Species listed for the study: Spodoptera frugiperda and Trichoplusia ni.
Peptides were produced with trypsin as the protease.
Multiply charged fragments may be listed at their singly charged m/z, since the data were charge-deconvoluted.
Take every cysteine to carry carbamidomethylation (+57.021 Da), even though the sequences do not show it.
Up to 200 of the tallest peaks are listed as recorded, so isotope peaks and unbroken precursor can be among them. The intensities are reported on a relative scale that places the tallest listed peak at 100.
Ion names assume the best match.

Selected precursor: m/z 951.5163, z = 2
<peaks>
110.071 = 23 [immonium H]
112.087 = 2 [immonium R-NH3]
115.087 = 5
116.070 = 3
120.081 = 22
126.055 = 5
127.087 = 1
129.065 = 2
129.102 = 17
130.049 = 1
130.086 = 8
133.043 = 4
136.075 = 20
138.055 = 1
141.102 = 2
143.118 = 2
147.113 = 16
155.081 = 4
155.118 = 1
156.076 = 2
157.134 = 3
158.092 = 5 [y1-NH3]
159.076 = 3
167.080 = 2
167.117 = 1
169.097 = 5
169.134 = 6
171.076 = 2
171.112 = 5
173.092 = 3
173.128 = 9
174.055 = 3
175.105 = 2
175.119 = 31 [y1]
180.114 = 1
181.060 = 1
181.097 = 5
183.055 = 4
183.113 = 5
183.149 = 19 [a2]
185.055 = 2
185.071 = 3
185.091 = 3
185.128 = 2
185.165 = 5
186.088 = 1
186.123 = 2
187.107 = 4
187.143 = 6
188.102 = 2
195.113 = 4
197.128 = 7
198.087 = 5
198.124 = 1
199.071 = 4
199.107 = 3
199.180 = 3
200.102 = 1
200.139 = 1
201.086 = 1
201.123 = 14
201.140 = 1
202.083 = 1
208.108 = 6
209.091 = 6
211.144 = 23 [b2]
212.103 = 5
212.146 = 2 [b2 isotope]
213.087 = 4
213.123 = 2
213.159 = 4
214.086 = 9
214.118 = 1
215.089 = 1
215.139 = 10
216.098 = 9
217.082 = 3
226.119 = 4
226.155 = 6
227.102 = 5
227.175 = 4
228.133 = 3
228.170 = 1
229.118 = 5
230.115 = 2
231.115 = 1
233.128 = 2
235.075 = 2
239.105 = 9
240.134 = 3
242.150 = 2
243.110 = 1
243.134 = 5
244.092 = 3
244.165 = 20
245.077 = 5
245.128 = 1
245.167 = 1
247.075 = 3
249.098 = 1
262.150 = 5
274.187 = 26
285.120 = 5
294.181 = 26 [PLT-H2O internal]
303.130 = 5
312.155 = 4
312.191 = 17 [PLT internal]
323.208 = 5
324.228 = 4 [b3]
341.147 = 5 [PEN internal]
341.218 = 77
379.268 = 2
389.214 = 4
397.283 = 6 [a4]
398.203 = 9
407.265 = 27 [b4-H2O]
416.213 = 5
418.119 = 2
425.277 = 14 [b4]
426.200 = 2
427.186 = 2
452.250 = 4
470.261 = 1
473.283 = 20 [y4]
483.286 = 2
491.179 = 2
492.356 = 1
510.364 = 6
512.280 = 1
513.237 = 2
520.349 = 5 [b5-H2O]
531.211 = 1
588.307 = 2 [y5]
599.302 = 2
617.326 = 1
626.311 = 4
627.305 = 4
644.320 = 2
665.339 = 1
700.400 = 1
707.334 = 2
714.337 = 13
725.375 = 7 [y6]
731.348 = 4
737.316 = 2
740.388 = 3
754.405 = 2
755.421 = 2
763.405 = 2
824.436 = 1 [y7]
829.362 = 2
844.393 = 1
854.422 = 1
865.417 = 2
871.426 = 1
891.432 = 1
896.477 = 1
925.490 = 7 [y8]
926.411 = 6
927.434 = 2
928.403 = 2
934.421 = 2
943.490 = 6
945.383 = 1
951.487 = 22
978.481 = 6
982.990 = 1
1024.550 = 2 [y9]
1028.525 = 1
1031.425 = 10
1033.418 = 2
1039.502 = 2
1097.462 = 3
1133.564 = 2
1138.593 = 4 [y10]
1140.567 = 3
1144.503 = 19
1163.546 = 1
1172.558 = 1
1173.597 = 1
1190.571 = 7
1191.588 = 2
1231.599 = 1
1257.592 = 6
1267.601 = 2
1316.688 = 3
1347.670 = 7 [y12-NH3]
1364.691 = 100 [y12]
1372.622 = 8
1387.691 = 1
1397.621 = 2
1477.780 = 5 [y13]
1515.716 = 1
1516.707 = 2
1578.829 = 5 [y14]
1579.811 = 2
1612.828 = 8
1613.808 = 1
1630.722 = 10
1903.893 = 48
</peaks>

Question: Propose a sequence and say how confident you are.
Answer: LPLTLPENVTVHDALNR
P(correct): 90%

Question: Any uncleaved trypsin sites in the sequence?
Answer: Missed sites: 0.

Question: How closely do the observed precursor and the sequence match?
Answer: The m/z should be 951.5258 in theory, so the error is -10.0 ppm.

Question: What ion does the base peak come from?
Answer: m/z 1364.691 is assigned as y12, that is, the last 12 residues (PENVTVHDALNR), charge 1+.